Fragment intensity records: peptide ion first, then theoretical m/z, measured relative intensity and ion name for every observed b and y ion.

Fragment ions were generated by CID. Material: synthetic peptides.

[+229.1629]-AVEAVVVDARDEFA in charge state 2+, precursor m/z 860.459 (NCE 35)
301.2073	80	b1
400.2757	100	b2
529.3184	180	b3
560.7853	40	y10 2+
600.3555	200	b4
620.3666	60	b10 2+
637.2940	20	y5
677.8801	270	b11 2+
699.4238	290	b5
708.3311	999	y6
710.3594	260	y13 2+
742.4013	30	b12 2+
798.4922	190	b6
823.3581	50	y7
897.5607	90	b7
922.4265	50	y8
1012.5876	529	b8
1021.4949	80	y9
1083.6248	10	b9
1120.5634	50	y10
1191.6005	50	y11
1320.6431	30	y12
1419.7114	20	y13

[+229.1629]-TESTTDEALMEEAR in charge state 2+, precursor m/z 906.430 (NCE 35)
331.2179	60	b1
375.1987	70	y3
460.2605	190	b2
504.2412	40	y4
547.2925	80	b3
635.2817	90	y5
648.3402	70	b4
676.8035	10	y12 2+
748.3658	70	y6
749.3879	110	b5
819.4029	330	y7
864.4148	999	b6
948.4455	939	y8
993.4574	230	b7
1063.4724	110	y9
1064.4945	370	b8
1164.5201	140	y10
1177.5786	280	b9
1265.5677	130	y11
1308.6190	110	b10
1352.5999	290	y12
1437.6616	170	b11
1481.6425	120	y13
1566.7042	200	b12
1637.7413	90	b13

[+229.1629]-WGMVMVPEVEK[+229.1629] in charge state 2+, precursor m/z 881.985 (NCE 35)
376.2757	110	y1
416.2495	60	b1
473.2710	80	b2
505.3183	60	y2
604.3115	400	b3
674.3643	10	y10 2+
703.3799	330	b4
733.4293	20	y4
830.4821	999	y5
834.4203	559	b5
929.5505	190	y6
933.4888	599	b6
1060.5909	280	y7
1159.5841	230	b8
1258.6526	30	b9
1290.7000	40	y9
1347.7213	150	y10
1387.6952	60	b10

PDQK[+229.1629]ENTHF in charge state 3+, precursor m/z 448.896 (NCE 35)
166.0863	418	y1
202.6001	46	y3 2+
213.0870	232	b2
259.6215	70	y4 2+
303.1452	255	y2
324.1428	93	y5 2+
341.1456	232	b3
349.7054	442	b4 2+
404.1928	628	y3
414.2267	628	b5 2+
471.2481	116	b6 2+
502.7718	372	y6 2+
518.2358	139	y4
521.7720	116	b7 2+
566.8011	697	y7 2+
590.3014	999	b8 2+
624.3145	976	y8 2+
647.2784	139	y5
698.4034	23	b4

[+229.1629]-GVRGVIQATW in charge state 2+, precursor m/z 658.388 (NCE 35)
205.0972	50	y1
287.1917	10	b1
306.1448	120	y2
349.7292	20	b5 2+
386.2601	20	b2
406.2712	50	b6 2+
470.3005	400	b7 2+
505.2405	20	y4
505.8191	420	b8 2+
515.2957	10	y9 2+
542.3612	290	b3
556.3429	999	b9 2+
599.3827	10	b4
618.3246	40	y5
698.4510	50	b5
811.5352	120	b6
930.5156	30	y8
939.5937	140	b7
1010.6309	210	b8
1029.5840	10	y9
1111.6785	110	b9

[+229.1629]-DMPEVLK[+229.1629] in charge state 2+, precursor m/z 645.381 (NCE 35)
345.1971	639	b1
376.2757	310	y1
407.7654	10	y5 2+
473.2857	10	y6 2+
476.2376	579	b2
489.3598	220	y2
573.2904	40	b3
588.4282	220	y3
702.3330	230	b4
717.4708	60	y4
801.4014	180	b5
814.5236	999	y5
914.4855	200	b6
945.5640	340	y6

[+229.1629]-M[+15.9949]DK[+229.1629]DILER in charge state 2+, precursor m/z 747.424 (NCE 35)
377.2056	10	b1
417.2456	40	y3
482.7623	30	b4 2+
492.2325	140	b2
501.8109	589	y6 2+
530.3297	999	y4
539.3044	10	b5 2+
559.3243	70	y7 2+
595.8464	20	b6 2+
645.3566	50	y5
660.3677	90	b7 2+
849.4904	30	b3
964.5174	470	b4
1002.6145	390	y6
1077.6014	30	b5
1117.6415	40	y7
1190.6855	10	b6
1319.7281	150	b7

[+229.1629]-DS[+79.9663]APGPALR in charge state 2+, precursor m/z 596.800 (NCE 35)
175.1190	40	y1
288.2030	40	y2
345.1971	559	b1
456.2929	80	y4
512.1955	300	b2
513.3143	90	y5
583.2326	70	b3
610.3671	719	y6
680.2854	10	b4
681.4042	999	y7
737.3068	90	b5
848.4026	310	y8
905.3967	70	b7
1018.4808	140	b8

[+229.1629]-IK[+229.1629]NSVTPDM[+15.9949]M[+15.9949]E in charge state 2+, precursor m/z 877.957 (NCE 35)
295.0958	20	y2
343.2543	20	b1
442.1312	40	y3
500.8314	30	b5 2+
551.3552	120	b6 2+
599.8817	10	b7 2+
654.2109	320	y5
657.3951	749	b8 2+
700.5121	60	b2
730.9128	140	b9 2+
755.2586	150	y6
804.4305	180	b10 2+
814.5551	999	b3
854.3270	20	y7
901.5871	40	b4
1000.6555	260	b5
1101.7032	549	b6
1313.7830	90	b8
1412.6599	10	y10

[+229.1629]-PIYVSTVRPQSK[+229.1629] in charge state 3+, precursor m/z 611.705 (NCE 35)
344.7132	129	y4 2+
376.2757	387	y1
440.3070	226	b2
463.3078	258	y2
472.2979	32	y6 2+
522.8218	32	y7 2+
566.3378	258	y8 2+
573.3477	741	b8 2+
591.3663	902	y3
603.3704	580	b3
685.9033	387	b10 2+
688.4191	999	y4
697.4037	773	y10 2+
702.4388	193	b4
729.4193	129	b11 2+
753.9457	290	y11 2+
789.4708	129	b5
844.5202	32	y5
890.5185	129	b6
989.5869	64	b7
1131.6683	32	y8
1145.6880	32	b8
1230.7367	32	y9

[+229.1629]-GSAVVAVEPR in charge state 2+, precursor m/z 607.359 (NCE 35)
175.1190	30	y1
272.1717	659	y2
287.1917	30	b1
374.2237	40	b2
385.2320	10	y7 2+
401.2143	10	y3
420.7505	10	y8 2+
445.2608	70	b3
464.2665	50	y9 2+
500.2827	40	y4
544.3292	170	b4
571.3198	140	y5
643.3976	210	b5
670.3882	70	y6
714.4348	210	b6
769.4567	50	y7
813.5032	250	b7
840.4938	40	y8
927.5258	30	y9
942.5458	999	b8
1039.5985	30	b9

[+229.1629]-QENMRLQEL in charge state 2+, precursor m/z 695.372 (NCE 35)
261.1445	10	y2
358.2288	250	b1
389.2031	20	y3
395.2180	10	y6 2+
444.7316	450	b5 2+
487.2714	450	b2
501.2736	100	b6 2+
502.2871	20	y4
565.3029	370	b7 2+
601.3143	340	b3
629.8242	999	b8 2+
658.3882	90	y5
732.3548	230	b4
789.4287	120	y6
888.4559	70	b5
903.4717	450	y7
1001.5400	40	b6
1032.5143	320	y8
1129.5985	40	b7